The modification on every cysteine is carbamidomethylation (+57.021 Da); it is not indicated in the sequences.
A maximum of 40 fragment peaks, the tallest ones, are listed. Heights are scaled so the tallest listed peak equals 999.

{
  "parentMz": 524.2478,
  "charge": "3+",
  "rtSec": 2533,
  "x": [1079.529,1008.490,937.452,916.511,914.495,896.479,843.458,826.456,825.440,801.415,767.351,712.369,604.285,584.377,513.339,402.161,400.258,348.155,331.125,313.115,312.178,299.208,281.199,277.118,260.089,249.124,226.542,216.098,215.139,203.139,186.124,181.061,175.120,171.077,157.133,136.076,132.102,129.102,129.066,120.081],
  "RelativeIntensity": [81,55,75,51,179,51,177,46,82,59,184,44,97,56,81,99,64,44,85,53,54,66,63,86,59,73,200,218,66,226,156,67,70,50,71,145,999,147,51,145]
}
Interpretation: SQFEAAGIYYEHR [99%]
PTMs: none
Precursor error: +0.2 ppm
Residues whose order the peaks leave open: S1-Q2, F3-E4, G7-I8, Y10-E11
Peaks accounted for:
  120.081 imm. F
  136.076 imm. Y
  175.120 y1
  216.098 b2
  312.178 y2
  348.155 FEA internal
  604.285 y4
  767.351 y5
  937.452 y7
  1008.490 y8
  1079.529 y9
Probable co-eluting peptide: GKITIADSGAI, 2+, precursor 523.30. Ions: y1 132.102, b2 186.124, y2 203.139, b3 299.208, b4 400.258, b5 513.339, b6 584.377, b9 843.458, b10 914.495

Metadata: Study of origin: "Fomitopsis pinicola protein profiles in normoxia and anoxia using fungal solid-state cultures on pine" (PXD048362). The sample is from Fomitopsis pinicola. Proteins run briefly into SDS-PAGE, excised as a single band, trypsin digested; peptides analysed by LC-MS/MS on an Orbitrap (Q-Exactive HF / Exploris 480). Peptides were generated by digestion with trypsin. Spectra from Orbitrap Exploris 480.